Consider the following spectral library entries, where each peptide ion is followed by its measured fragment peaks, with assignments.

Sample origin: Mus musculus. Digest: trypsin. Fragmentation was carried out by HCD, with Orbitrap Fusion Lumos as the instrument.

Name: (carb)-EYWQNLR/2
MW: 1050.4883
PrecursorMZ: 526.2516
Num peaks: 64
120.081 2
130.065 4
132.081 2
136.076 26 immonium Y
145.061 18 a(1)
158.093 1 y(1)-NH3
159.092 34 immonium W
170.061 3
173.056 46 b(1)
173.128 34
175.119 13 y(1)
178.258 2
187.087 4
191.081 5
201.123 10
204.113 1
247.108 6
265.118 8
271.177 1 y(2)-NH3
288.202 8 y(2)
290.113 1
291.098 2
293.113 2
298.118 2
300.157 1
315.146 4 int. WQ
322.154 8
336.118 9 b(2)
341.669 7
350.141 5
350.184 4 y(5)-NH3++
351.155 1
358.695 7 y(5)++
385.221 3 y(3)-NH3
402.246 27 y(3)
430.241 1
440.226 3 y(6)++
461.182 2
477.179 2
478.206 2 int. YWQ
512.296 4 y(4)-H2O
513.279 11 y(4)-NH3
523.266 1
530.304 68 y(4)
540.265 9
543.324 2
594.302 2
596.807 28
654.321 25
680.833 2
681.340 3
689.696 1
689.839 100
699.355 6 y(5)-NH3
716.384 73 y(5)
723.343 1
746.379 2
785.378 1
852.385 3
862.424 3 y(6)-NH3
863.407 2
879.447 58 y(6)
991.469 1
1062.500 2
Conf.: 90%

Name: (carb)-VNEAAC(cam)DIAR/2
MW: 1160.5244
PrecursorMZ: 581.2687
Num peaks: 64
120.081 10
129.102 46
130.086 12
133.043 10 immonium C(cam)
136.076 19
143.082 28 b(1)
147.113 22
175.119 22 y(1)
178.260 13
187.144 16
193.097 22
201.123 6
212.021 6
214.118 18
215.138 9
216.098 11 int. NE-CO
226.082 11 int. NE-H2O
226.118 12
230.148 9
244.092 38 int. NE
244.127 9
246.156 11 y(2)
248.160 28
251.102 21
257.124 26 b(2)
279.095 9
315.130 12 int. NEA
327.167 6
343.161 9
345.177 9
359.239 18 y(3)
361.244 8
369.136 10
386.173 36
442.727 12
446.230 10
457.204 10 b(4)
462.294 10
474.267 18 y(4)
522.766 11
523.271 12
527.285 8
559.309 13
634.299 69 y(5)
640.366 15
658.374 19
668.323 15
705.334 100 y(6)
771.358 33
776.372 93 y(7)
776.843 30
777.365 50
822.378 7
833.390 12
833.894 14
839.509 9
884.444 16
905.410 41 y(8)
907.452 24
933.437 9
1002.428 14 y(9)-NH3
1019.458 50 y(9)
1044.512 17
1080.497 10
Conf.: 90%